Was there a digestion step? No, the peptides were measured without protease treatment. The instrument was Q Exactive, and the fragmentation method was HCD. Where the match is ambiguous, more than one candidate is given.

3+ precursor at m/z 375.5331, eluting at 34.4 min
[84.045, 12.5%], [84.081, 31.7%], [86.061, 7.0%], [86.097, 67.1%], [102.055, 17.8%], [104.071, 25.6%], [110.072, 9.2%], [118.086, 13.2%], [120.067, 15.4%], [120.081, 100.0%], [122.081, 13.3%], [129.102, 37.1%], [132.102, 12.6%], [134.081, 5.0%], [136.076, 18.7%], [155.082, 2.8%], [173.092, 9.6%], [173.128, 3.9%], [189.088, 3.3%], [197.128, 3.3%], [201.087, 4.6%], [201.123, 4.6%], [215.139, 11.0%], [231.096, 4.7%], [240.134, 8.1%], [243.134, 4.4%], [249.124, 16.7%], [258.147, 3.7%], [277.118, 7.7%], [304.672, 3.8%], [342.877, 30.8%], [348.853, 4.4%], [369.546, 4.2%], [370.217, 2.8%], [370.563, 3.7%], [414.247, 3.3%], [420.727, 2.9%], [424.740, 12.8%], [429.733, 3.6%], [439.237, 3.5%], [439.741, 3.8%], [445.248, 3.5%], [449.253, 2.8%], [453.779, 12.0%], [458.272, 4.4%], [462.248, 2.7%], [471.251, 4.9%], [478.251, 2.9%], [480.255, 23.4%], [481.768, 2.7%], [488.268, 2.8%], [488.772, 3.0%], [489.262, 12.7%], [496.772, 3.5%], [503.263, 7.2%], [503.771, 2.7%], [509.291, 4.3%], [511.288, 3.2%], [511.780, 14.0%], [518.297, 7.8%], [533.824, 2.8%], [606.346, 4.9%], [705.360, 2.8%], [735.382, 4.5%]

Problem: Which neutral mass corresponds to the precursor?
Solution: Multiplying (m/z − 1.00728) by 3 gives a neutral mass of 1123.577 Da.

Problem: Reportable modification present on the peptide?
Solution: No modifications to list.

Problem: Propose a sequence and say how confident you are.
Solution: {"FELEKKTET": "very high"}

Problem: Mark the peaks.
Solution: E-H2O immonium at 84.045; K-NH3 immonium at 84.081; L/I immonium at 86.097; y1-H2O at 102.055; y1 at 120.067; F immonium at 120.081; int EL-CO at 215.139; y2-H2O at 231.096; int EK-H2O at 240.134; int EL at 243.134; a2 at 249.124; int EK at 258.147; b2 at 277.118; y7 2+ at 424.740; y4 at 478.251; y8-H2O 2+ at 480.255; y8 2+ at 489.262; b8 2+ at 503.263; y5 at 606.346; y6 at 735.382

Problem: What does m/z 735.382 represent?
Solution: Peak at m/z 735.382, assigned y6: the last 6 residues (EKKTET), charge 1+.

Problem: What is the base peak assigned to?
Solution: The peak at m/z 120.081 is assigned to F immonium, which represents the immonium ion of phenylalanine.

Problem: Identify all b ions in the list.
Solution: b2 and b8.